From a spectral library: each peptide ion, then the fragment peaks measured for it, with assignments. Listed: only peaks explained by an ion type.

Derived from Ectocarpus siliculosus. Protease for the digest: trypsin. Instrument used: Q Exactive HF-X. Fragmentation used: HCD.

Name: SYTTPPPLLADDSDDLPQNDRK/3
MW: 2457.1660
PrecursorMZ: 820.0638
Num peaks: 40
171.113 4 internal TP-CO
183.149 2 internal PL-CO
185.092 21 internal TT-H2O
195.113 4 internal PP
199.108 2 internal TP
203.102 3 internal TT
211.144 3 internal PL
223.107 67 a2
251.102 29 b2
303.213 10 y2
334.139 21 b3-H2O
352.150 11 b3
379.201 12 y6^2
405.249 4 internal PPPL
435.187 23 b4-H2O
435.742 5 y7^2
518.333 5 internal PPPLL
589.373 3 internal PPPLLA
594.286 2 y10^2
607.343 2 internal PPLLAD
660.342 2 y5
740.369 2 y6-NH3
757.394 30 y6
801.374 3 y14^2
870.478 14 y7
906.441 19 y16^2
945.964 3 y17-H2O^2
954.969 55 y17^2
985.504 7 y8
994.488 6 y18-H2O^2
994.987 9 y18-NH3^2
1003.494 100 y18^2
1054.018 8 y19^2
1187.563 7 y10
1302.592 6 y11
1417.620 4 y12
1488.655 7 y13
1601.744 2 y14
1811.881 6 y16
1908.932 3 y17
Match confidence: near certain, 99%